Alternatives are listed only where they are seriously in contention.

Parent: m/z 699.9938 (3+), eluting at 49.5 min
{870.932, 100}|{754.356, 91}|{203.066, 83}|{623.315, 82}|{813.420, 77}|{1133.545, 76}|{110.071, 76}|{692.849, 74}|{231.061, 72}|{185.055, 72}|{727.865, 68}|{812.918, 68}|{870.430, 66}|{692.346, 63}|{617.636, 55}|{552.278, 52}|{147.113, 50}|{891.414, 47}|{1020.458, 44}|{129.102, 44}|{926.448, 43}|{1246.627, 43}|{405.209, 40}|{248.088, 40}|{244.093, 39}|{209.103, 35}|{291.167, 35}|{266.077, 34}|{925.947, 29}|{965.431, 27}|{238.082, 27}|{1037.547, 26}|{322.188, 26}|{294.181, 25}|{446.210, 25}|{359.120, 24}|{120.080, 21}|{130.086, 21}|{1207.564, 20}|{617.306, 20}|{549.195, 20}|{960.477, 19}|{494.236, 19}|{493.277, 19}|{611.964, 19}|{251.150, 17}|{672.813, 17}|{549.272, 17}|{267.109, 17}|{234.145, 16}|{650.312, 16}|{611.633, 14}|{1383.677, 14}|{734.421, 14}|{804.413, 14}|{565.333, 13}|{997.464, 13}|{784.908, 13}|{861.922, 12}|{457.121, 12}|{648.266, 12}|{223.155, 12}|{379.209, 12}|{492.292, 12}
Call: DDQDGLAHLLEHMAFNGSK (confidence 99%)
Mods: none | Molecular formula: C89H136N26O31S | Calculated mass: 2096.9586 Da | Matched intensity: 78% | Cleavages seen: 16 of 18 | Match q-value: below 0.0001 | Observed mass: 2096.960 Da
Fragment annotation: 110.07 (Imm-H), 120.08 (Imm-F), 129.10 (y1-H2O+), 130.09 (y1-NH3+), 147.11 (y1+), 203.07 (a2+), 209.10 (AH internal), 223.16 (HL-CO internal), 231.06 (b2+), 234.15 (y2+), 244.09 (DQ internal), 251.15 (HL internal), 267.11 (EH internal), 291.17 (y3+), 322.19 (LAH internal), 359.12 (b3+), 379.21 (GLAH internal), 405.21 (y4+), 446.21 (y8++), 457.12 (b4-NH3+), 493.28 (HLLE internal), 552.28 (y5+), 623.32 (y6+), 672.81 (b12++), 692.35 (y12++), 692.85 (y12++ isotope), 727.87 (y13++), 754.36 (y7+), 812.92 (y15++), 813.42 (y15++ isotope), 861.92 (y16-NH3++), 870.43 (y16++), 870.93 (y16++ isotope), 891.41 (y8+), 925.95 (y17-NH3++), 926.45 (y17-NH3++ isotope), 965.43 (b9+), 1020.46 (y9+), 1133.55 (y10+), 1207.56 (b11+), 1246.63 (y11+), 1383.68 (y12+)

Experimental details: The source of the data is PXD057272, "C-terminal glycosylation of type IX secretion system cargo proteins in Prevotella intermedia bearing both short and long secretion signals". Organism(s): Prevotella intermedia ATCC 25611 = DSM 20706. Enzyme used for proteolysis: trypsin. Instrument of acquisition: Orbitrap Fusion Lumos.